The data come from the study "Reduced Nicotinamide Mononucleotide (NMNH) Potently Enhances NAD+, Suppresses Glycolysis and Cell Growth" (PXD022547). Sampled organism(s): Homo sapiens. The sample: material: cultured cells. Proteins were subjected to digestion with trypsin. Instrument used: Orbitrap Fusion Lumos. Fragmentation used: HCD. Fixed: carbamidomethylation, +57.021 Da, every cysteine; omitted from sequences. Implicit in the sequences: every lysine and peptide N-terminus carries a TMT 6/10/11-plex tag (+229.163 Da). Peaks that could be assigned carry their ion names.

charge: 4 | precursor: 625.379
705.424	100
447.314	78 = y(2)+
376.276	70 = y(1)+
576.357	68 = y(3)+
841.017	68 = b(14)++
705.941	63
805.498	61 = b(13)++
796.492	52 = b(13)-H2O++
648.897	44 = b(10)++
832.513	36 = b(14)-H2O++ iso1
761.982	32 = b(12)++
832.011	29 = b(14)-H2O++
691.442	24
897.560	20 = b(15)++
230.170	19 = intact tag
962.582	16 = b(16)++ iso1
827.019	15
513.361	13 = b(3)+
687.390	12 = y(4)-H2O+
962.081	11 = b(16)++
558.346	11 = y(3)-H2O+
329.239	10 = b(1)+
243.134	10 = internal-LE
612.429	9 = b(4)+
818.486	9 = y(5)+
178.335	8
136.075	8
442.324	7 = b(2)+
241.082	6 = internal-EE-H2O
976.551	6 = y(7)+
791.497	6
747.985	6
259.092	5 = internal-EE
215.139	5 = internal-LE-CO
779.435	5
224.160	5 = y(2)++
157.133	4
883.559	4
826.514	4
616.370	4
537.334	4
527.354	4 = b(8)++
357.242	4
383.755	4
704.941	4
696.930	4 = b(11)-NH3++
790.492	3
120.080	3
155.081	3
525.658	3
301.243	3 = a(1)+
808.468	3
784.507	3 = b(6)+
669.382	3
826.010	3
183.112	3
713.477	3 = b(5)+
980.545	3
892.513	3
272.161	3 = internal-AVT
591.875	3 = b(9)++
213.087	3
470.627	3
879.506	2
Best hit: VLAVTAIRENLISALEEAK
Certainty: 99%
Modified residues: only the fixed ones
Formula: C106[13C]8H198N26[15N]2O33
Calculated mass: 2497.4885 Da
Explained intensity: 71%
Organism: Homo sapiens
Precursor neutral mass: 2497.487 Da